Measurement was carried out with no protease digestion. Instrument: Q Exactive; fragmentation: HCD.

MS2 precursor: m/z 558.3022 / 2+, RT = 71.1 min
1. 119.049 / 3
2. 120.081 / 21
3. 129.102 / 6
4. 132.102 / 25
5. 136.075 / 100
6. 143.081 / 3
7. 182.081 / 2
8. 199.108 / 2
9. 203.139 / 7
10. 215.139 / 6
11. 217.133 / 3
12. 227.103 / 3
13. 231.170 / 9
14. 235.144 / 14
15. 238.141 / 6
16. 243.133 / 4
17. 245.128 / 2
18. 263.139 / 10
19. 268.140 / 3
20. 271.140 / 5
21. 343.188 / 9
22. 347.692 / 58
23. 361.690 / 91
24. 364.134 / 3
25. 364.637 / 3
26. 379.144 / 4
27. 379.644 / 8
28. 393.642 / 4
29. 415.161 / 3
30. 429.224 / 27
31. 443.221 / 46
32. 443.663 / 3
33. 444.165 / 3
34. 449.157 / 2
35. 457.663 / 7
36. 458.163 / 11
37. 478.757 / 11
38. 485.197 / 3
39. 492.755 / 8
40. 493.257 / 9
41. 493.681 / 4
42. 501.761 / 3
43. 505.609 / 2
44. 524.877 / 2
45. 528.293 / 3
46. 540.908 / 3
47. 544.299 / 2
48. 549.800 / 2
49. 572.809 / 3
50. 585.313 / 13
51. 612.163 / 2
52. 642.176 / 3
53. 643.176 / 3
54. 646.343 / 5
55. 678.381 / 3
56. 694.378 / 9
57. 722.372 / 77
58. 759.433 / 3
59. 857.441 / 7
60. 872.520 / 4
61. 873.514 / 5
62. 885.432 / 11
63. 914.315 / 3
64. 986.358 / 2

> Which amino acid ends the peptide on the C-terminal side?
Leucine or isoleucine (L/I).

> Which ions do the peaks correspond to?
y1 (132.10); y2 (231.17); b2 (268.14); b4 (528.29); b5 (585.31); b6 (722.37); b6²⁺ (361.69); b7 (885.43); b7²⁺ (443.22); b8²⁺ (492.76); a6 (694.38); a7 (857.44); internal-YV-CO (235.14); internal-YV (263.14); F immonium (120.08); Y immonium (136.08); b8²⁺ 13C (493.26)

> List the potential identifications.
(-17.03)-QRIFGHYVL [0.98]

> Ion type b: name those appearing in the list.
b2, b4, b5, b6, b7 and b8.

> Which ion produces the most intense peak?
m/z 136.075 is identified as Y immonium, representing the immonium ion of tyrosine.